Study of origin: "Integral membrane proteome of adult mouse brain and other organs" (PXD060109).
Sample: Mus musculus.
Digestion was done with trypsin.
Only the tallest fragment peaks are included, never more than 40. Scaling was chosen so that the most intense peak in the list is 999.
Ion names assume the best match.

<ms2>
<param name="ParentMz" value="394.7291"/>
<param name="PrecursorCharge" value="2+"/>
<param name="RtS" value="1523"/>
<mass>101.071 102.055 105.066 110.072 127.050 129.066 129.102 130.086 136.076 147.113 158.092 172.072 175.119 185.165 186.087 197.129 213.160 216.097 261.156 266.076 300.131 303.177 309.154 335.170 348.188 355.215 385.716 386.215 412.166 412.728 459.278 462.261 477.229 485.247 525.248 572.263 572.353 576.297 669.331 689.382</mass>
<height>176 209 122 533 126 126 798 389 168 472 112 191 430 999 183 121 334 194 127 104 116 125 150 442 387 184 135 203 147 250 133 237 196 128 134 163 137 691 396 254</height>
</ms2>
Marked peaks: 102.06 = E immonium | 129.10 = y1-18 | 130.09 = y1-17 | 147.11 = y1 | 185.17 = a2 | 213.16 = b2 | 261.16 = y2 | 348.19 = y3 | 386.22 = precursor-17^2 | 477.23 = y4 | 576.30 = y5 | 689.38 = y6
Putative peptide: VLVESNK
How sure: 0.99
Modified residues: none
Calculated mass: 787.4440 Da
Mass error: -0.4 ppm
Matched intensity: 48%
Bond coverage: 6 of 6
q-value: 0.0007
Protein's organism: Mus musculus
Order not fixed by the main ion series: none